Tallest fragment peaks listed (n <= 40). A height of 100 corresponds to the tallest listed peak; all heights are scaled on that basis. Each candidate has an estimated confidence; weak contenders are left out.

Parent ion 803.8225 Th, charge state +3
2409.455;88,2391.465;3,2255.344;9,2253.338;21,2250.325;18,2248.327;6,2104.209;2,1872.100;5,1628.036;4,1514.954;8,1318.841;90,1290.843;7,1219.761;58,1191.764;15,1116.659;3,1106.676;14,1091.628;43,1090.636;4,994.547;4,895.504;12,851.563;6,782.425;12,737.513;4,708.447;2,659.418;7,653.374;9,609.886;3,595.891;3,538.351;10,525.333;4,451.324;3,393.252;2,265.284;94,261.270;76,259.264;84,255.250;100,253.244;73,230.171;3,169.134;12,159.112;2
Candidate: (tmtpro)-K(tmtpro)NPTGLVPVLEDSK(tmtpro) - confident, 99%
PTMs: a TMTpro tag on the N-terminus, a TMTpro tag on K1 and a TMTpro tag on K14 | Formula: C90[13C]21H188N20[15N]6O31 | Backbone bonds with an ion: 12 of 13 | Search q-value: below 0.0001 | Precursor neutral mass: 2408.446 Da | Order taken from the database: P3-T4
Peak assignments:
451.324	y1
525.333	b4^2
538.351	y2
653.374	y3
708.447	b8^2
737.513	b1
782.425	y4
851.563	b2
895.504	y5
1091.628	y7
1106.676	b5
1191.764	a6
1219.761	b6
1290.843	a7
1318.841	b7
1514.954	b9
1628.036	b10
1872.100	b12
2409.455	parent

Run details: The sample under study is from Cricetulus griseus. Sample details: run type: fraction series; strain: CHO-K1 GS; material: cells; extract: tryptic peptides, high pH reversed-phase fraction; fraction: fraction 4. Protease used: trypsin. The data come from timsTOF Pro.